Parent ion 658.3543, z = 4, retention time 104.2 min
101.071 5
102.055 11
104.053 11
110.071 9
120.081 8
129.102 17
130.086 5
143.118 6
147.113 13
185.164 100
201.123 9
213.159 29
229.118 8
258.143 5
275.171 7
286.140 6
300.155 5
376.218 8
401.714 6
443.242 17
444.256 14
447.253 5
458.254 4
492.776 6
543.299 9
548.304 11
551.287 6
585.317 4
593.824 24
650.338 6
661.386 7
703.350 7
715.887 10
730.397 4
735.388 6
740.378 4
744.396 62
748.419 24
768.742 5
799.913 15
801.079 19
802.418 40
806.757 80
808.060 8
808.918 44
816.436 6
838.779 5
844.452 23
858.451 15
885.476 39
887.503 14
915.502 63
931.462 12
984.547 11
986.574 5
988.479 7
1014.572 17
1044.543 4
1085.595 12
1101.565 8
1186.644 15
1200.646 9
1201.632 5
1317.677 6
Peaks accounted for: 147.113 y1, 275.171 y2, 376.218 y3, 447.253 y4, 548.304 y5, 661.386 y6, 748.419 y7, 885.476 y8, 443.242 y8(2+), 984.547 y9, 492.776 y9(2+), 1085.595 y10, 543.299 y10(2+), 1186.644 y11, 593.824 y11(2+), 1317.677 y12, 715.887 y13(2+), 744.396 y14(2+), 808.918 y15(2+), 858.451 y16(2+), 730.397 y20(3+), 768.742 y21(3+), 806.757 y22(3+), 844.452 y23(3+), 213.159 b2, 802.418 b7, 401.714 b7(2+), 915.502 b8, 458.254 b8(2+), 1014.572 b9, 1200.646 b11, 129.102 y1-H2O, 130.086 y1-NH3, 258.143 y2-NH3, 585.317 y11-NH3(2+), 650.338 y12-H2O(2+), 735.388 y14-H2O(2+), 799.913 y15-H2O(2+), 185.164 a2, 887.503 a8, 986.574 a9, 201.123 TV internal, 229.118 VE internal, 286.140 VEG internal, 300.155 EGL internal, 101.071 imm(Q), 102.055 imm(E), 104.053 imm(M), 110.071 imm(H), 120.081 imm(F)
Top hit: VINDRFGIVEGLMTTVHSITATQK
Posterior probability: 0.99
Chemical formula: C115H192N32O36S
Theoretical neutral mass: 2629.3898 Da
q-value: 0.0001
Measured neutral mass: 2629.388 Da

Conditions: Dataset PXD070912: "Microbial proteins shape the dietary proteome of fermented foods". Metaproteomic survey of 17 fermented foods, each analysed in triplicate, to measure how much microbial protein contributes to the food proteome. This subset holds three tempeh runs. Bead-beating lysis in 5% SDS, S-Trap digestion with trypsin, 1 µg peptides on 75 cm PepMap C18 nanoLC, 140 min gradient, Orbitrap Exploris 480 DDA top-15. Sample details: material: tempeh; extract: SDS lysate, S-Trap tryptic peptides. The proteins had been digested by trypsin. The measurements used Orbitrap Exploris 480 as the mass spectrometer and HCD for fragmentation.